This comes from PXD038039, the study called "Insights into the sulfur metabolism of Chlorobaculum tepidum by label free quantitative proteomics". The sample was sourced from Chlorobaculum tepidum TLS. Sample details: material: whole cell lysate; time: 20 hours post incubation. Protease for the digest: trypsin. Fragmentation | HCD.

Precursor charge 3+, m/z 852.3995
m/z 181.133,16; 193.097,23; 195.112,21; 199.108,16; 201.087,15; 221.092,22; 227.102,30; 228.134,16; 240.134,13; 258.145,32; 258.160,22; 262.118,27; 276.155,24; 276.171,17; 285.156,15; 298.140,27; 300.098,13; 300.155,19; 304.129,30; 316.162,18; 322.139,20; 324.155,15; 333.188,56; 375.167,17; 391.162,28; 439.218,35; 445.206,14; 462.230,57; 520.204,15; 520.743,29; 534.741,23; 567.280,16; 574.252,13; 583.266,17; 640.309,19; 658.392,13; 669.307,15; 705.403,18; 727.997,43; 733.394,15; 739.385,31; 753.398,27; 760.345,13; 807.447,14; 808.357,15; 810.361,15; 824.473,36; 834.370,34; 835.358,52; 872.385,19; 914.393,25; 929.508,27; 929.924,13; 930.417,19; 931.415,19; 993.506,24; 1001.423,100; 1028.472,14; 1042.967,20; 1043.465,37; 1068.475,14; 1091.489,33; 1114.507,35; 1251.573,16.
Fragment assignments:
276.155,y(2) +EK
439.218,y(3) +Y
567.280,y(4) +Q
914.393,y(7) +SME
1001.423,y(8) +S
1114.507,y(9) +I
1251.573,y(10) +H
929.924,y(16)++
1042.967,y(18)++ +PE
1091.489,y(19)++ +P
727.997,y(19)+++
760.345,y(20)+++ +P
276.171,b(2) +KF
258.145,y(2)-H2O
258.160,b(2)-H2O
298.140,internal PEA
304.129,internal FSS-H2O
322.139,internal FSS
324.155,internal PPE
445.206,internal PEAF
1043.465,y(18)++ iso1
Proposed peptide: KFPPPEAFSSQSHISSMEQYEK as its M+1 isotope, 85%; or something else, 15%
PTMs: none
Formula: C114H168N28O37S
Calculated mass: 2553.1846 Da
Intensity explained: 38%
Cleavages seen: 11 of 21
From protein: Acetyl-coenzyme A synthetase (acsA, Q8KBY0)
Location: 23-44
Observed mass: 2554.177 Da (M+1 peak)